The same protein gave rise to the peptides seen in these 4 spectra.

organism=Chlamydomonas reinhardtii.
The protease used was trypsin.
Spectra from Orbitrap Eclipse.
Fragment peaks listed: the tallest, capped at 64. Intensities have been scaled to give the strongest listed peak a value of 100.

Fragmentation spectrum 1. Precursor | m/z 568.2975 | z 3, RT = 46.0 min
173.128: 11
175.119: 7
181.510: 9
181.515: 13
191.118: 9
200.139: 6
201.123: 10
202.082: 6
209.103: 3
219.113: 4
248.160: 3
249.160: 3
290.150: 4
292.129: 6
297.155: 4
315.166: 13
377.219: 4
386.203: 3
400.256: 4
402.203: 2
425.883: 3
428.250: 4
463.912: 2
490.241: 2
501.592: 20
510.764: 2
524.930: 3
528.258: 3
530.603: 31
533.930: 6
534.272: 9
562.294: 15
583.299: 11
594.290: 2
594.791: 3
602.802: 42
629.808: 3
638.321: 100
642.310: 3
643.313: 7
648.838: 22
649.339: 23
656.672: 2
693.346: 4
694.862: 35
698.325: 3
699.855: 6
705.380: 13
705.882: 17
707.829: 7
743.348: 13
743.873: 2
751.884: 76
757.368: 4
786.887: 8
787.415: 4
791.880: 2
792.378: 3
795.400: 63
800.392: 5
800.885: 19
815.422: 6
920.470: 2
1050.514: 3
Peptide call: LSNIAHNVRDFFNR 99%
Assigned peaks:
ion	m/z
y1 +R	175.119
y4 +FFN	583.299
y5 +D	698.325
y8++ +NVR	534.272
y9++ +H	602.802
y10++ +A	638.321
y11++ +I	694.862
y12++ +N	751.884
y12+++	501.592
y13++ +S	795.400
y13+++	530.603
b2 +LS	201.123
b3 +N	315.166
b4 +I	428.250
y8-NH3	1050.514
y9-NH3++	594.290
y10-NH3++	629.808
y13-NH3++	786.887
b3-H2O	297.155
a2	173.128
a4	400.256
precursor-H2O+++	562.294
int(SN)	202.082
int(AH)	209.103
int(SNIA)	386.203
y9-NH3++ iso1	594.791

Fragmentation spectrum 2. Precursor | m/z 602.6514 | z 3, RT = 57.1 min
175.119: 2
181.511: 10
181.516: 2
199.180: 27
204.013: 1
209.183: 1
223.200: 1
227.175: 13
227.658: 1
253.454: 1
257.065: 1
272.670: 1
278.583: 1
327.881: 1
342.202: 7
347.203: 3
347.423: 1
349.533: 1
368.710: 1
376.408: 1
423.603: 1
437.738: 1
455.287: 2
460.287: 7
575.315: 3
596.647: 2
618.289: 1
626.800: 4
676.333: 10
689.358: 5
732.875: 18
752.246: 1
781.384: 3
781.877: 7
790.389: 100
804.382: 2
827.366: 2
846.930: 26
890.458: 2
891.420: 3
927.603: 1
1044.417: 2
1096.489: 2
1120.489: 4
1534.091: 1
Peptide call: LLDLVRYEDNDLTAR 99%
Assigned peaks:
ion	m/z
y1 +R	175.119
y3 +TA	347.203
y4 +L	460.287
y5 +D	575.315
y6 +N	689.358
y7 +D	804.382
y9 +YE	1096.489
y10++ +R	626.800
y11++ +V	676.333
y12++ +L	732.875
y13++ +D	790.389
y14++ +L	846.930
b2 +LL	227.175
b3 +D	342.202
b4 +L	455.287
y10-NH3++	618.289
y13-H2O++	781.384
y13-NH3++	781.877
a2	199.180
precursor-H2O+++	596.647

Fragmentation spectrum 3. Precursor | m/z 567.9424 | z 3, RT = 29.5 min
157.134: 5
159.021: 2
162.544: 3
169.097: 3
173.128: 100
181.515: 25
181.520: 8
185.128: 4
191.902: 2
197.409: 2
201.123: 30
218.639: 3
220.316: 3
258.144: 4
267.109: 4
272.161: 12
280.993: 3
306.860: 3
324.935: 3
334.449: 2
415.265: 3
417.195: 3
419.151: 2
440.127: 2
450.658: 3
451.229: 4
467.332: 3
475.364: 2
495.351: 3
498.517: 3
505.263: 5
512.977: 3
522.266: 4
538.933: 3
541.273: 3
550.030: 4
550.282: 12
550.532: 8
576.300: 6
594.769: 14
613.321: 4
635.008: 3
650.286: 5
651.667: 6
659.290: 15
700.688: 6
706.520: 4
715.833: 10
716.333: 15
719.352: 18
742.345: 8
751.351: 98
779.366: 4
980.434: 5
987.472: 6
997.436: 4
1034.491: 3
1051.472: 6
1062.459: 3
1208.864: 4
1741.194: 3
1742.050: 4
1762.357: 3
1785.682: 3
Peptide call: SLAIEHAEQM[Oxidation]ATQEK 99%
Assigned peaks:
ion	m/z
y4	505.263
y5 +A	576.300
y8 +EQM[Oxidation]	980.434
y9 +A	1051.472
y10++ +H	594.769
y11++ +E	659.290
y12++ +I	715.833
y13++ +A	751.351
y14+++ +L	538.933
b2 +SL	201.123
b3 +A	272.161
y2-H2O	258.144
y7-H2O++	417.195
y9-CH4SO	987.472
y11-H2O++	650.286
y13-CH4SO++	719.352
y13-H2O++	742.345
a2	173.128
int(LA-CO)	157.134
int(LA)	185.128
int(EH)	267.109
int(AIEH)	451.229
y12++ iso1	716.333

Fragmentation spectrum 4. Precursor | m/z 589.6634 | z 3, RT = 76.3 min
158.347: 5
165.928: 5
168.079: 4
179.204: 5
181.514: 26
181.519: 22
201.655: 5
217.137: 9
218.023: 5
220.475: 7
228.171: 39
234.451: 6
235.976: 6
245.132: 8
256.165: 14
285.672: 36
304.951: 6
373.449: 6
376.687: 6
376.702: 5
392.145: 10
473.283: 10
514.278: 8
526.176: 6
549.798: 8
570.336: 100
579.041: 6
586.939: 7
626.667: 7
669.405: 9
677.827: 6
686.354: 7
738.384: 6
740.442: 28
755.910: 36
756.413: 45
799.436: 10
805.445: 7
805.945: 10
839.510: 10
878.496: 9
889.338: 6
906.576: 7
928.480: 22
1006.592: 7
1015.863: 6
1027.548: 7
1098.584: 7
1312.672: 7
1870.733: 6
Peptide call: LMEGALALEVAVPGLQR 99%
Assigned peaks:
ion	m/z
y4	473.283
y5 +P	570.336
y5++	285.672
y6 +V	669.405
y7 +A	740.442
y8 +V	839.510
b2 +LM	245.132
b7	686.354
b8 +L	799.436
b9 +E	928.480
b10 +V	1027.548
b11 +A	1098.584
a2	217.137
int(ALA)	256.165

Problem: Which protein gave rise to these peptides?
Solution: MIR domain-containing protein (CHLRE_16g665450v5, A0A2K3CTW4).